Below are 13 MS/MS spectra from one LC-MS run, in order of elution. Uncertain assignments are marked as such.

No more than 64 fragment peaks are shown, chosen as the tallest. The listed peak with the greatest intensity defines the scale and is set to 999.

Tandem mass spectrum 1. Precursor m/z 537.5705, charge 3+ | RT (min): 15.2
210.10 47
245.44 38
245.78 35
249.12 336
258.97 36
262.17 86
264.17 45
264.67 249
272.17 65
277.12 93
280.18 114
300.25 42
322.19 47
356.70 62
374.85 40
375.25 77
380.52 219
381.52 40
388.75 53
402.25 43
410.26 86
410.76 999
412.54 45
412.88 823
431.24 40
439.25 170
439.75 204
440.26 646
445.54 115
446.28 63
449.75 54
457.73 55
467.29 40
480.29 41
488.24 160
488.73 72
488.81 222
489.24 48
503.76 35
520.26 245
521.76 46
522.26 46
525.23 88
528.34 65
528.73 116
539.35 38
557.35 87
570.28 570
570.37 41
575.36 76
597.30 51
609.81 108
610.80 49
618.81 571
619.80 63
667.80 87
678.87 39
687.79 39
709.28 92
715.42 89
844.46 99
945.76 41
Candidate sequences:
* FEPPQSDS[Phospho]DGQR[Label:13C(6)]R[Label:13C(6)] | very likely
* FEPPQS[Phospho]DSDGQR[Label:13C(6)]R[Label:13C(6)] | long shot
Labelled peaks for the leading candidate:
249.12  a2
264.67  y4 2+
277.12  b2
322.19  y5 2+
356.70  y6-H3PO4 2+
445.54  y11 3+
457.73  y8-H3PO4 2+
521.76  y9-H3PO4 2+
522.26  y9-H3PO4 2+ iso1
525.23  int. PPQSD
528.34  y4
570.28  y10-H3PO4 2+
618.81  y11-H3PO4 2+
667.80  y11 2+

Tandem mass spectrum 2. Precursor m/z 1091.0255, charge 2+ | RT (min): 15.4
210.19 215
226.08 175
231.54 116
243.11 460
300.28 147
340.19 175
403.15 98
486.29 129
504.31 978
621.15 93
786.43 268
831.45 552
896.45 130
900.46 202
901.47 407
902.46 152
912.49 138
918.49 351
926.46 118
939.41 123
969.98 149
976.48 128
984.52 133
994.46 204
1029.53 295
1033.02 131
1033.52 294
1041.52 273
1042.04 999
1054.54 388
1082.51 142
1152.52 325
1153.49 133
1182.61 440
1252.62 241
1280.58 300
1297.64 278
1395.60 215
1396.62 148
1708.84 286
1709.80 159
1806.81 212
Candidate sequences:
* LEPHASMESGLQDPVNTKLD | toss-up
Labelled peaks:
340.19  b3
786.43  y7
901.47  y8
969.98  y18 2+
1029.53  y9
1082.51  precursor-NH3 2+
1152.52  b11
1182.61  y11-NH3
1280.58  b12
1395.60  b13
1806.81  b17

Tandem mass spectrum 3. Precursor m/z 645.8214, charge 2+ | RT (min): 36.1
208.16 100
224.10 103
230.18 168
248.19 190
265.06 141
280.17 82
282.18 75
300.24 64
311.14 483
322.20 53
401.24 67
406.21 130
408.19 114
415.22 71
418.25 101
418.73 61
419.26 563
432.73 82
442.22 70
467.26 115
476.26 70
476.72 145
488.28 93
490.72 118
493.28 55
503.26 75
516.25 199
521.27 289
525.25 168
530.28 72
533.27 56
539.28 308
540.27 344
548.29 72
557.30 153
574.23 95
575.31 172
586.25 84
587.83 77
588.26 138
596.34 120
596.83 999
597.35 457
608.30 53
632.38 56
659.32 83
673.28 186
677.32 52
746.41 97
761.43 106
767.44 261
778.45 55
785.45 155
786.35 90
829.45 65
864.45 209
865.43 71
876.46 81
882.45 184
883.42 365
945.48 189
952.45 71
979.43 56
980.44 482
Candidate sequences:
* R[Label:13C(6)]AGDLLEDS[Phospho]PK[Label:2H(4)] | likely
Labelled peaks:
230.18  y2-H2O
248.19  y2
406.21  b4
596.83  precursor-H3PO4 2+
632.38  b6
761.43  b7
876.46  b8
945.48  b9-H3PO4

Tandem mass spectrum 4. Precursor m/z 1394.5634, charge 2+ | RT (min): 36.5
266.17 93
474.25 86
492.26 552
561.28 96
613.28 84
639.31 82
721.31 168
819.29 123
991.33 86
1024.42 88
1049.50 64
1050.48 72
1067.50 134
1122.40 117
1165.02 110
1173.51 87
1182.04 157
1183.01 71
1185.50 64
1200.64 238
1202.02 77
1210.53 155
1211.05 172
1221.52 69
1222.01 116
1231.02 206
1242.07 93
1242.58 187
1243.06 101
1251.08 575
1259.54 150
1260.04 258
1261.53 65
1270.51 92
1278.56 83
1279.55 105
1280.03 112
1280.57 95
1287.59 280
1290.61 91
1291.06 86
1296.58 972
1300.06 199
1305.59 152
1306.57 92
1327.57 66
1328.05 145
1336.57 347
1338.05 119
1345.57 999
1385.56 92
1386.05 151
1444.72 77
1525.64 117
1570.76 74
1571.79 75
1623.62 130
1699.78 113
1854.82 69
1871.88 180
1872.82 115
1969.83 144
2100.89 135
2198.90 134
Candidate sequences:
* ATGPPSQNSNIGTGR[Label:13C(6)]GS[Phospho]EGDC[Carbamidomethyl]S[Phospho]PEDK[Label:2H(4)] | very likely
Labelled peaks:
266.17  y2
474.25  y4-H2O
492.26  y4
561.28  y5-H3PO4
639.31  b7
721.31  y6-H3PO4
819.29  y6
991.33  y8
1049.50  b11-H2O
1050.48  b11-NH3
1067.50  b11
1231.02  y23-H3PO4 2+
1259.54  y24-H3PO4 2+
1260.04  y24-H3PO4 2+ iso1
1270.51  b25-H3PO4 2+
1345.57  precursor-H3PO4 2+
1385.56  precursor-H2O 2+
1386.05  precursor-NH3 2+
1444.72  b15
1570.76  b17-H3PO4
1623.62  y15-H3PO4
1699.78  b18-H3PO4
1854.82  b19
1969.83  b20
2198.90  b22-H3PO4

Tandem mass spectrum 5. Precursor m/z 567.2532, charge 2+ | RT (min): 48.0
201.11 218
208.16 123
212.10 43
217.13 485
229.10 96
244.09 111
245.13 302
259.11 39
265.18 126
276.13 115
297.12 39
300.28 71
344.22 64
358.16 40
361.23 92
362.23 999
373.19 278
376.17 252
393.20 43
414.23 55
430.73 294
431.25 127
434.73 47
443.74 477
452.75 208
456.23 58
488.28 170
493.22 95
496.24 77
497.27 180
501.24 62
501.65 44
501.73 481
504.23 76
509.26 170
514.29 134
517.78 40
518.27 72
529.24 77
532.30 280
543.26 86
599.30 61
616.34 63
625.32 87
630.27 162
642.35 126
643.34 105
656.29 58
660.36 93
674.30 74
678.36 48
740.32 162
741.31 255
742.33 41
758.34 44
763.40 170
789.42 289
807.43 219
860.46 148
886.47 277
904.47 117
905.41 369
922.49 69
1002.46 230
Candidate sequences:
* MPFQTS[Phospho]PGGK[Label:2H(4)] | near certain
Labelled peaks:
201.11  a2
208.16  y2
212.10  int. PGG
217.13  int. PF-CO
229.10  b2
245.13  int. PF
265.18  y3
276.13  int. FQ
344.22  y4-H2O
358.16  b3-H2O
362.23  y4
373.19  int. PFQ
376.17  b3
452.75  y9-H3PO4 2+
493.22  y9-NH3 2+
501.73  y9 2+
504.23  b4
518.27  precursor-H3PO4 2+
529.24  y5
532.30  y6-H3PO4
630.27  y6
660.36  y7-H3PO4
674.30  b6-H3PO4
741.31  y7-NH3
758.34  y7
807.43  y8-H3PO4
905.41  y8
1002.46  y9

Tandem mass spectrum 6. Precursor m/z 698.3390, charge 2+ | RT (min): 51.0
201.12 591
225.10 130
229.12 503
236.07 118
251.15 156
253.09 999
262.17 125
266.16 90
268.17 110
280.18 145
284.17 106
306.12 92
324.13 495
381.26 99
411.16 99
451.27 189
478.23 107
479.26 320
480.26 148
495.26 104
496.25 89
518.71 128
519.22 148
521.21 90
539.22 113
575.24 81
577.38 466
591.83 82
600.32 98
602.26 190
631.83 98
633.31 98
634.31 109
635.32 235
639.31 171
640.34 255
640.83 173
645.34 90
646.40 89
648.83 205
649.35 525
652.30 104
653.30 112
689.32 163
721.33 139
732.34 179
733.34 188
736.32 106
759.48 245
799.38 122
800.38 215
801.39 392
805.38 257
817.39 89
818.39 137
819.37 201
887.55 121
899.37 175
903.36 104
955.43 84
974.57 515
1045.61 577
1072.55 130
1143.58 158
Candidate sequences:
* DHASQLS[Phospho]PVLSR[Label:13C(6)] | near certain
Labelled peaks:
201.12  int. LS
225.10  a2
253.09  b2
268.17  y2
306.12  b3-H2O
324.13  b3
381.26  y3
411.16  b4
521.21  b5-H2O
539.22  b5
577.38  y5
591.83  y11-H3PO4 2+
631.83  y11-H2O 2+
640.83  y11 2+
646.40  y6-H3PO4
649.35  precursor-H3PO4 2+
652.30  b6
721.33  b7-H3PO4
759.48  y7-H3PO4
818.39  b8-H3PO4
887.55  y8-H3PO4
974.57  y9-H3PO4
1045.61  y10-H3PO4
1072.55  y9
1143.58  y10

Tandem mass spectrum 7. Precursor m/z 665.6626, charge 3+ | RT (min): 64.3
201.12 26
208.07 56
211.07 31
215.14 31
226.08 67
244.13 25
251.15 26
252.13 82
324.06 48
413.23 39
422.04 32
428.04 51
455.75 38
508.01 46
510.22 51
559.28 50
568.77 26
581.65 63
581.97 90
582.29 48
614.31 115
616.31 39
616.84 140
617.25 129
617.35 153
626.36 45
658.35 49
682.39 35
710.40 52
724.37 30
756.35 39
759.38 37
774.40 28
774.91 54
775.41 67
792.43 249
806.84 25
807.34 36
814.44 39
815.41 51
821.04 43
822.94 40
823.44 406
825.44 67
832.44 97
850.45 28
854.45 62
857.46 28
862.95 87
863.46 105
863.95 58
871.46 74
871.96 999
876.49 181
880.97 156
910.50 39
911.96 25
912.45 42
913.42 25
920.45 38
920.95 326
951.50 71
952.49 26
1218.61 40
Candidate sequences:
* GPPPEADLPR[Label:13C(6)]S[Phospho]PGNLTER[Label:13C(6)] | very likely
Labelled peaks:
215.14  int. LT
252.13  b3
510.22  int. PPEAD
614.31  y16 3+
617.35  y11-H3PO4 2+
710.40  y13-H3PO4 2+
759.38  y13 2+
774.91  y14-H3PO4 2+
775.41  y7-NH3
792.43  y7
823.44  y15-H3PO4 2+
871.96  y16-H3PO4 2+
911.96  y16-H2O 2+
912.45  y16-NH3 2+
920.95  y16 2+
1218.61  y10

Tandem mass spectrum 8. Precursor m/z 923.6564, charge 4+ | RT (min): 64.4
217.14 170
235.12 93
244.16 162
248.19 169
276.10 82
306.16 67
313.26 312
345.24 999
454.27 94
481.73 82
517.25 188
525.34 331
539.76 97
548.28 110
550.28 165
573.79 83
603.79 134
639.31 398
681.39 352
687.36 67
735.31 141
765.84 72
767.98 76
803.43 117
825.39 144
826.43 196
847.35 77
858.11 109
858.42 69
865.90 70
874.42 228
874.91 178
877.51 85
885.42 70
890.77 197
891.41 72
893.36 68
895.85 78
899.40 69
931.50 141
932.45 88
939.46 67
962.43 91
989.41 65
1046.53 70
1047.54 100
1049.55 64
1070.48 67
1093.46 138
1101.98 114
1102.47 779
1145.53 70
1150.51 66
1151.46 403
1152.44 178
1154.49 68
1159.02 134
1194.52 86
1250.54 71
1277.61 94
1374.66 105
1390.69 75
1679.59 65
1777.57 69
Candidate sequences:
* MLPHAPGVQM[Oxidation]QAIPEDAVHEDS[Phospho]GDEDGEDPDK[Label:2H(4)]R[Label:13C(6)] | very likely
Labelled peaks:
217.14  a2
235.12  int. PH
276.10  int. QM[Oxidation]
306.16  int. PHA
313.26  y2
525.34  y4
539.76  b10 2+
550.28  b5
603.79  b11 2+
639.31  b12 2+
767.98  y20 3+
803.43  b8
826.43  y7
895.85  y15 2+
931.50  b9
989.41  y18-H3PO4 2+
1070.48  y9
1102.47  y20-H3PO4 2+
1151.46  y20 2+
1159.02  y21-H3PO4 2+
1194.52  y22-H3PO4 2+
1277.61  b12
1390.69  b13

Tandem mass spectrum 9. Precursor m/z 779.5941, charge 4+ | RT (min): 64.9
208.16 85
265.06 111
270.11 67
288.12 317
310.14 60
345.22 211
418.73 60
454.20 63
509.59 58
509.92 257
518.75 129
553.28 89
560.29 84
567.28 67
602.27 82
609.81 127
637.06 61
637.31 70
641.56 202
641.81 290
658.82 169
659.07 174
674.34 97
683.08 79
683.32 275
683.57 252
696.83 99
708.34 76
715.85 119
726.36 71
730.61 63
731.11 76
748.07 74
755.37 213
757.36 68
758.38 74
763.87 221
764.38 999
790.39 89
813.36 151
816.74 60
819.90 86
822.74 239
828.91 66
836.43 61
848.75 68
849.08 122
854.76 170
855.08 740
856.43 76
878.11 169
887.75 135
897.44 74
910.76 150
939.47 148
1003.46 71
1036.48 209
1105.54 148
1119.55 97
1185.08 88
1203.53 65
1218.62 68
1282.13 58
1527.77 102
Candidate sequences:
* TGEPS[Phospho]PPHDILHEPPDVVS[Phospho]DDEK[Label:2H(4)]DHGK[Label:2H(4)] | very likely
Labelled peaks:
208.16  y2
270.11  b3-H2O
288.12  b3
310.14  int. PPD
345.22  y3
418.73  y7 2+
454.20  b5-H3PO4
560.29  y10-H3PO4 2+
609.81  y11-H3PO4 2+
696.83  b13-H3PO4 2+
715.85  y13-H3PO4 2+
764.38  y14-H3PO4 2+
813.36  y14 2+
828.91  y15-H3PO4 2+
836.43  y7
897.44  y16-H3PO4 2+
1119.55  y10-H3PO4
1185.08  y21-H3PO4 2+
1218.62  y11-H3PO4
1527.77  y14-H3PO4

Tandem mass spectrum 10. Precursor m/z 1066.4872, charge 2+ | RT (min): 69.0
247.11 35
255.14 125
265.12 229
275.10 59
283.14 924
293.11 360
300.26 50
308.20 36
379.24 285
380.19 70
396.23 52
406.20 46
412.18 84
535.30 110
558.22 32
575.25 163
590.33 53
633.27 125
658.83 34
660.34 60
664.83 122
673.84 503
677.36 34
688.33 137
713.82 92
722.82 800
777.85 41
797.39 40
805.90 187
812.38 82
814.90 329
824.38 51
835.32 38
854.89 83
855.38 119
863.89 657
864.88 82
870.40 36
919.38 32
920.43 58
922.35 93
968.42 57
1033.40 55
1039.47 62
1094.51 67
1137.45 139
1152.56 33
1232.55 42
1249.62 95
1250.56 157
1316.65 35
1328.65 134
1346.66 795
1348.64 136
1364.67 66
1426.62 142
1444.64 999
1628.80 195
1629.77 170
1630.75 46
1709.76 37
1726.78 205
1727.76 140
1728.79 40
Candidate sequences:
* EYIPGQPPLSQSSDSS[Phospho]PTR[Label:13C(6)] | likely
* EYIPGQPPLSQSSDS[Phospho]SPTR[Label:13C(6)] | long shot
Labelled peaks for the leading candidate:
265.12  a2
275.10  b2-H2O
283.14  int. PGQ
293.11  b2
308.20  int. PPL
379.24  y3
380.19  int. PGQP
396.23  int. IPGQ
406.20  b3
535.30  y5-H3PO4
590.33  int. PGQPPL
633.27  y5
660.34  a6
673.84  y13-H3PO4 2+
688.33  b6
713.82  y13-H2O 2+
722.82  y13 2+
777.85  y14-H2O 2+
814.90  y16-H3PO4 2+
824.38  y8-H3PO4
835.32  y7
854.89  y16-H2O 2+
855.38  y16-NH3 2+
863.89  y16 2+
920.43  y17 2+
922.35  y8
1033.40  y9-NH3
1039.47  y10-H3PO4
1137.45  y10
1152.56  y11-H3PO4
1249.62  y12-H3PO4
1250.56  y11
1346.66  y13-H3PO4
1426.62  y13-H2O
1444.64  y13
1628.80  y16-H3PO4
1709.76  y16-NH3
1726.78  y16

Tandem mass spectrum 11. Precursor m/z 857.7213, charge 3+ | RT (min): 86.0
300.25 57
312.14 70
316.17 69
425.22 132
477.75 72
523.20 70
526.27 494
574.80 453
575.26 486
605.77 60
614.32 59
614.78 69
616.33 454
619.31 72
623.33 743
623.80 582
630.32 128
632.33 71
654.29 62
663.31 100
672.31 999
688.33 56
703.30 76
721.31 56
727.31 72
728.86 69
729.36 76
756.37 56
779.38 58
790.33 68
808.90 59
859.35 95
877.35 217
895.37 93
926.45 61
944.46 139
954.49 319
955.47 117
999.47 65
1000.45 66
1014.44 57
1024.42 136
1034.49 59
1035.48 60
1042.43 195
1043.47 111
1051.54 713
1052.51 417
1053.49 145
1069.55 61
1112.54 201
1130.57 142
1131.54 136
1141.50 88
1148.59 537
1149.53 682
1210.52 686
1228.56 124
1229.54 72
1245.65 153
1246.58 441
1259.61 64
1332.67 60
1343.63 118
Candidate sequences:
* IPMT[Phospho]PTSSFVSPPPPTAS[Phospho]PHSNR[Label:13C(6)] | toss-up
* IPMTPTS[Phospho]SFVSPPPPTAS[Phospho]PHSNR[Label:13C(6)] | long shot
* IPMT[Phospho]PTSSFVSPPPPT[Phospho]ASPHSNR[Label:13C(6)] | long shot
Labelled peaks for the leading candidate:
425.22  b4-H3PO4
477.75  y9-H3PO4 2+
523.20  b4
526.27  y10-H3PO4 2+
574.80  y11-H3PO4 2+
575.26  y10 2+
614.78  y11-H2O 2+
616.33  y5
619.31  int. PTSSFV
623.33  b6-H3PO4
623.80  y11 2+
663.31  y12-H2O 2+
672.31  y12 2+
703.30  b6-H2O
721.31  b6
756.37  y7-H3PO4
790.33  b7-H2O
877.35  b8-H2O
895.37  b8
944.46  b9-H3PO4
954.49  y9-H3PO4
1014.44  a9
1024.42  b9-H2O
1042.43  b9
1051.54  y10-H3PO4
1130.57  b11-H3PO4
1141.50  b10
1148.59  y11-H3PO4
1149.53  y10
1210.52  b11-H2O
1228.56  b11
1229.54  y22 2+
1245.65  y12-H3PO4
1246.58  y11
1332.67  y13-H3PO4
1343.63  y12

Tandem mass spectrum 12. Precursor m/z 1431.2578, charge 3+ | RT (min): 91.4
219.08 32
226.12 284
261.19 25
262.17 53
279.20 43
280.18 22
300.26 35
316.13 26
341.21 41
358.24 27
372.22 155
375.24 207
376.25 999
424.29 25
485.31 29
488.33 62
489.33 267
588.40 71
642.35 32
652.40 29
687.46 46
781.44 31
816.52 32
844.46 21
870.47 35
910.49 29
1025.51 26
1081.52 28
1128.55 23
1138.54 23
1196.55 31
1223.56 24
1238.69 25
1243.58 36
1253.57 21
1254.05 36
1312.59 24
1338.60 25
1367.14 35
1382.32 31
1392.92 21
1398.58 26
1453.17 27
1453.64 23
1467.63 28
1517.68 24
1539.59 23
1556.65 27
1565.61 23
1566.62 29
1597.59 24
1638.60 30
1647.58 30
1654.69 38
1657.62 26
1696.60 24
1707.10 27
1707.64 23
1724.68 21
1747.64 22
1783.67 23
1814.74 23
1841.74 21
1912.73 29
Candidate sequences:
* MES[Phospho]EGGADDSAEEGDLLDDDDNEDR[Label:13C(6)]GDDQLELIK[Label:2H(4)]DDEK[Label:2H(4)] | long shot
* MESEGGADDS[Phospho]AEEGDLLDDDDNEDR[Label:13C(6)]GDDQLELIK[Label:2H(4)]DDEK[Label:2H(4)] | long shot
Labelled peaks for the leading candidate:
262.17  y2-H2O
280.18  y2
642.35  y5
844.46  y14 2+
1138.54  y19 2+
1238.69  y10
1253.57  y21 2+
1398.58  precursor-H3PO4 3+

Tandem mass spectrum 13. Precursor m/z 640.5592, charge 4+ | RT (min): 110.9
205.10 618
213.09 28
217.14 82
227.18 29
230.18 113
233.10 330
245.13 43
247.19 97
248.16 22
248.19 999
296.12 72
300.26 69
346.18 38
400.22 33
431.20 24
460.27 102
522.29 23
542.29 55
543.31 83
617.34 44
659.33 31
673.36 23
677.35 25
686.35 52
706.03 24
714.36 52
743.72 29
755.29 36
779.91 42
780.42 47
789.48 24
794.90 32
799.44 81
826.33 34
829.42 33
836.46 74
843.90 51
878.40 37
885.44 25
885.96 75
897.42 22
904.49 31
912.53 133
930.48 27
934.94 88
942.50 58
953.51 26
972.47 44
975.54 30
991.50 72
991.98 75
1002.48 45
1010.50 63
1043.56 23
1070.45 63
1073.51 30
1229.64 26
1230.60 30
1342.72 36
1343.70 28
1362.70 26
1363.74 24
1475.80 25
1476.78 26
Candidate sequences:
* TMIIS[Phospho]PER[Label:13C(6)]LDPFADGGK[Label:2H(4)]T[Phospho]PDPK[Label:2H(4)] | very likely
Labelled peaks:
205.10  a2
213.09  int. DP
217.14  int. MI-CO
227.18  int. II
230.18  y2-H2O
233.10  b2
245.13  int. MI
248.19  y2
346.18  b3
460.27  y4
543.31  y5-H3PO4
617.34  int. PER[Label:13C(6)]LD
904.49  y9-H3PO4
975.54  y10-H3PO4
1002.48  y9
1073.51  y10

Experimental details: Sampled organism(s): Homo sapiens. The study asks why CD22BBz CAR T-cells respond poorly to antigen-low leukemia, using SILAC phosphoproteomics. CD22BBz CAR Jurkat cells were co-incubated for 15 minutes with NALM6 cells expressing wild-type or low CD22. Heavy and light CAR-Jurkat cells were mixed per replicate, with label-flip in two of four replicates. SDS/TCEP lysis, SP3 digestion with Lys-C/trypsin, TiO2 then Fe-NTA phosphopeptide enrichment, high-pH C18 fractionation into 12 concatenated fractions; SILAC (light/medium/heavy) analysed on Q Exactive HF-X. Experimental condition: strain: Jurkat (CD22BBz CAR clone) co-incubated with NALM6; material: cells; time: 15 min co-incubation; extract: phosphopeptides (TiO2 and Fe-NTA enrichment); fraction: high pH fraction 5. Proteins were subjected to digestion with trypsin. Fragmentation by HCD; spectra measured on Q Exactive HF-X.